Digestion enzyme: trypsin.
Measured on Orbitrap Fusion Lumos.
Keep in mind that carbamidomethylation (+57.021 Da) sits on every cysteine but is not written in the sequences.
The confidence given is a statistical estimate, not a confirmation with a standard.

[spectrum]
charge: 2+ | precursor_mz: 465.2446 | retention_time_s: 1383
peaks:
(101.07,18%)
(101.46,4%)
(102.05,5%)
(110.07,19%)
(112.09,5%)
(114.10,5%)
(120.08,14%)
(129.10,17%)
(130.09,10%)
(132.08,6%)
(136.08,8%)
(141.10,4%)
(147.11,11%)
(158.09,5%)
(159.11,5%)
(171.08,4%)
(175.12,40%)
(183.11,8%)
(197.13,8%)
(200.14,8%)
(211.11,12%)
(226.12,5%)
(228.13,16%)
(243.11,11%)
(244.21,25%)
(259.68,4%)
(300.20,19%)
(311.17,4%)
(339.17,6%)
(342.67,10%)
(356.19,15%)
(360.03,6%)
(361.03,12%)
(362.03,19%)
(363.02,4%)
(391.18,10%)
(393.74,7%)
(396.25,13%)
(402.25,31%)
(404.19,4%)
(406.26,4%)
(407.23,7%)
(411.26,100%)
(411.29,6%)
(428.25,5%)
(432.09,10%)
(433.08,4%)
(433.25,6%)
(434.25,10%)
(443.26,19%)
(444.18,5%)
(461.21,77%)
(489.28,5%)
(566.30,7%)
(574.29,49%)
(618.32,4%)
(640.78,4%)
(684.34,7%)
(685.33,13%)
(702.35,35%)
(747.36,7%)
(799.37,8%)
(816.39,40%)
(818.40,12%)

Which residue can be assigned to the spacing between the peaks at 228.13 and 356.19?
Observed 128.06, residue mass 128.06, matched to glutamine (Q).

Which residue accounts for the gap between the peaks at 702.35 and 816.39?
The gap is 114.04, which matches asparagine (N), residue mass 114.04.

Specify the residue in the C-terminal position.
R (arginine).

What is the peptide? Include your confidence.
INQIGNDR 0.99

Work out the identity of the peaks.
101.07 is Q immonium | 112.09 is R-NH3 immonium | 158.09 is y1-NH3 | 175.12 is y1 | 200.14 is a2 | 211.11 is b2-NH3 | 228.13 is b2 | 339.17 is b3-NH3 | 342.67 is y6-H2O^2+ | 356.19 is b3 | 404.19 is y3 | 444.18 is y4-NH3 | 461.21 is y4 | 574.29 is y5 | 684.34 is y6-H2O | 685.33 is y6-NH3 | 702.35 is y6 | 799.37 is y7-NH3 | 816.39 is y7

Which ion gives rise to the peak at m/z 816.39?
m/z 816.39 corresponds to y7, i.e. the last 7 residues (NQIGNDR), charge 1+.

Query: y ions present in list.
y1, y3, y4, y5, y6 and y7.